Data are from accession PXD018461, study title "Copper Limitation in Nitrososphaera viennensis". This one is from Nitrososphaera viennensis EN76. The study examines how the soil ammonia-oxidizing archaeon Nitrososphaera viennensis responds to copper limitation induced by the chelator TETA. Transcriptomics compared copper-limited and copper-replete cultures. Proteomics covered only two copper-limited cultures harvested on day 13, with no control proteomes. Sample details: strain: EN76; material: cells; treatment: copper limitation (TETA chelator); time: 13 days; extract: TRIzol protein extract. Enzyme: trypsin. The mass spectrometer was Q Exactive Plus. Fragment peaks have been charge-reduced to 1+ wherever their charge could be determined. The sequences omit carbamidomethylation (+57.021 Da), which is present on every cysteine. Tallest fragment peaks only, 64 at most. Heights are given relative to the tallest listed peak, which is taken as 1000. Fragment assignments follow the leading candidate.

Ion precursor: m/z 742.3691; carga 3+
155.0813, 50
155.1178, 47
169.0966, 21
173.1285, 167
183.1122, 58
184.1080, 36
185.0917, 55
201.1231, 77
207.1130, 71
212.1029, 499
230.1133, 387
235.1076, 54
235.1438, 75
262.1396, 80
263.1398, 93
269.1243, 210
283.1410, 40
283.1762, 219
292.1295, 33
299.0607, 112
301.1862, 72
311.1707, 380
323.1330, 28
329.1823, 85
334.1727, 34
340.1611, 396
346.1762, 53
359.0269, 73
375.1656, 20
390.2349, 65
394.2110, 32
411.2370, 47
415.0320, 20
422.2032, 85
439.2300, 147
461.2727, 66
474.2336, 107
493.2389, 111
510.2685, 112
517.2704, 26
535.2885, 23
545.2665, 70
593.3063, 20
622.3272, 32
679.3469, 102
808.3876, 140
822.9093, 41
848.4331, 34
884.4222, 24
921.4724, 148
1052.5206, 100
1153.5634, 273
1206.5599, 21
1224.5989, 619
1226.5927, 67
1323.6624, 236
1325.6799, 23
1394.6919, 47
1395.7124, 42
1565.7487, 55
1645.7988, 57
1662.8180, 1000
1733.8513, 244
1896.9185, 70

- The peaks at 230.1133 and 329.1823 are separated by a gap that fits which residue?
  They sit 99.0690 apart, and that matches valine (V) (residue mass 99.0684).

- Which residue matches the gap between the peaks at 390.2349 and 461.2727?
  Gap 71.0378: alanine (A), residue mass 71.0371.

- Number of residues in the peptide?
  22 amino acid residues.

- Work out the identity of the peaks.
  {"262.1396": "y2 +DK", "390.2349": "y3 +K", "461.2727": "y4 +A", "679.3469": "y6 +SM", "808.3876": "y7 +E", "921.4724": "y8 +I", "1052.5206": "y9 +M", "1153.5634": "y10 +T", "1224.5989": "y11 +A", "1323.6624": "y12 +V", "1394.6919": "y13 +A", "1662.8180": "y16 +PGN", "1733.8513": "y17 +A", "1896.9185": "y18 +Y", "230.1133": "b3 +GAT", "329.1823": "b4 +V", "1645.7988": "y16-NH3", "822.9093": "y16-H2O++", "212.1029": "b3-H2O", "311.1707": "b4-H2O", "474.2336": "b5-H2O", "545.2665": "b6-H2O", "884.4222": "b10-H2O", "301.1862": "a4", "155.0813": "internal-PG", "169.0966": "internal-AP", "173.1285": "internal-TV-CO", "183.1122": "internal-TV-H2O", "201.1231": "internal-TV", "207.1130": "internal-YA-CO", "235.1076": "internal-YA", "235.1438": "internal-VY-CO", "263.1398": "internal-VY", "269.1243": "internal-PGN", "340.1611": "internal-APGN", "439.2300": "internal-PGNAV", "510.2685": "internal-PGNAVA"}

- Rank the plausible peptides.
  #1 GATVYAPGNAVATMIESMAKDK (0.99)

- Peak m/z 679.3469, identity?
  Peak m/z 679.3469 -> y6: the last 6 residues (SMAKDK), charge 1+.

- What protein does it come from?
  Malate dehydrogenase (mdh, A0A060HG74), residues 219 to 240.